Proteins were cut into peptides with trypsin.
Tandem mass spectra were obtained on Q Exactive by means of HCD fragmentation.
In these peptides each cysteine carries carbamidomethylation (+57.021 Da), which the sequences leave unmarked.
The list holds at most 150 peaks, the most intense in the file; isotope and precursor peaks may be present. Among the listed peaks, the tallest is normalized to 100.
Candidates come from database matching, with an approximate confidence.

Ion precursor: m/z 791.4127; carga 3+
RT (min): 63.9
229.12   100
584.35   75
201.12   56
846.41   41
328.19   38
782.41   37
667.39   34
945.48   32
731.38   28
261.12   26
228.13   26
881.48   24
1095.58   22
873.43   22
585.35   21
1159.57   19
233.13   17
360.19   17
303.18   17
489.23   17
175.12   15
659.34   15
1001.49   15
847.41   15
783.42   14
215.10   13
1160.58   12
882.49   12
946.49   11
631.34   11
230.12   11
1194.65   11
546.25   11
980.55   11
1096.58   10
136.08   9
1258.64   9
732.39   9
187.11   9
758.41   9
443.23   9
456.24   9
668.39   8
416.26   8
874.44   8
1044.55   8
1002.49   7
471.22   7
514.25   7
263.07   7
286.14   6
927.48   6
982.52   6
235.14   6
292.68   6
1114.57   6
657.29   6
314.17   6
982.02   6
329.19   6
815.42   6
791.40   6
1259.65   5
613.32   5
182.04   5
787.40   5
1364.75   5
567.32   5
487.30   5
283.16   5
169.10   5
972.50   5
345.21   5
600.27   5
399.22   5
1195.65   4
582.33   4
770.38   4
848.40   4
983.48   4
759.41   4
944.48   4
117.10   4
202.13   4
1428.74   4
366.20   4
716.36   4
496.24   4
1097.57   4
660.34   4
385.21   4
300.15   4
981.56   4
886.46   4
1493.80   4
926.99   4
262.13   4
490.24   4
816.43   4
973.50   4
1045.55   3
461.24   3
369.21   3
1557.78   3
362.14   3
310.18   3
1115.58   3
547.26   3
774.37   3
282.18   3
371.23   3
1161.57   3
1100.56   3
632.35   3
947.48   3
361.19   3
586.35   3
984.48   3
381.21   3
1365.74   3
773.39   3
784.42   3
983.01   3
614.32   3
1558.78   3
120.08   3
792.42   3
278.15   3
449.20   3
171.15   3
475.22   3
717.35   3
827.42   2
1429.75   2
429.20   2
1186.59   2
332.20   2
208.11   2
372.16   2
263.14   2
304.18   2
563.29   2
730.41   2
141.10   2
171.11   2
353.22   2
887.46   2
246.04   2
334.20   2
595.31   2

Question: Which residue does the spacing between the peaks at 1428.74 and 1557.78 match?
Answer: Gap: 129.04 | Match: glutamate (E) | Residue mass: 129.04

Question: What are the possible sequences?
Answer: DLVQPYVEGLVDVVDM(+15.99)PAIQR (very high)

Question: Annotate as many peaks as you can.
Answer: Imm-Y = 136.08 | internal PA-CO = 141.10 | internal PA = 169.10 | internal GL = 171.11 | y1+ = 175.12 | internal VD-CO = 187.11 | a2+ = 201.12 | a2+ isotope = 202.13 | internal VD = 215.10 | internal VQ = 228.13 | b2+ = 229.12 | b2+ isotope = 230.12 | internal PY-CO = 233.13 | internal YV-CO = 235.14 | internal PY = 261.12 | internal PY isotope = 262.13 | internal DM(+15.99) = 263.07 | internal YV = 263.14 | internal PAI = 282.18 | internal VEG = 286.14 | y5++ = 292.68 | internal EGL = 300.15 | y2+ = 303.18 | y2+ isotope = 304.18 | b3-H2O+ = 310.18 | internal VDV = 314.17 | b3+ = 328.19 | b3+ isotope = 329.19 | y6-CH4SO++ = 334.20 | internal PYV = 360.19 | internal PYV isotope = 361.19 | internal VDM(+15.99) = 362.14 | y6++ = 366.20 | internal GLVD = 385.21 | internal VEGL = 399.22 | y3+ = 416.26 | internal DVVD = 429.20 | internal YVEG = 449.20 | b4+ = 456.24 | internal PYVE = 489.23 | internal PYVE isotope = 490.24 | internal PYVEG = 546.25 | internal PYVEG isotope = 547.26 | y5-NH3+ = 567.32 | y5+ = 584.35 | y5+ isotope = 585.35 | y5+ 2nd isotope = 586.35 | internal PYVEGL = 659.34 | internal PYVEGL isotope = 660.34 | y6-CH4SO+ = 667.39 | y6-CH4SO+ isotope = 668.39 | b6+ = 716.36 | y6+ = 731.38 | y6+ isotope = 732.39 | y7-CH4SO+ = 782.41 | y7-CH4SO+ isotope = 783.42 | y7-CH4SO+ 2nd isotope = 784.42 | b7+ = 815.42 | b7+ isotope = 816.43 | y7+ = 846.41 | y7+ isotope = 847.41 | y8-CH4SO+ = 881.48 | y8-CH4SO+ isotope = 882.49 | y8+ = 945.48 | y8+ isotope = 946.49 | y9-CH4SO+ = 980.55 | y9-CH4SO+ isotope = 981.56 | b9-H2O+ = 983.48 | b9-H2O+ isotope = 984.48 | b9+ = 1001.49 | b9+ isotope = 1002.49 | y9+ = 1044.55 | y9+ isotope = 1045.55 | y10-CH4SO+ = 1095.58 | y10-CH4SO+ isotope = 1096.58 | b10+ = 1114.57 | b10+ isotope = 1115.58 | y10+ = 1159.57 | y10+ isotope = 1160.58 | y10+ 2nd isotope = 1161.57 | y11-CH4SO+ = 1194.65 | y11-CH4SO+ isotope = 1195.65 | y11+ = 1258.64 | y11+ isotope = 1259.65 | y13-CH4SO+ = 1364.75 | y13+ = 1428.74 | y13+ isotope = 1429.75 | y14-CH4SO+ = 1493.80 | y14+ = 1557.78 | y14+ isotope = 1558.78

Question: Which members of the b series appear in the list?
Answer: b2, b3, b4, b6, b7, b9 and b10.

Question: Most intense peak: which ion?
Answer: mz=229.12; ion=b2+; description=the first 2 residues (DL), charge 1+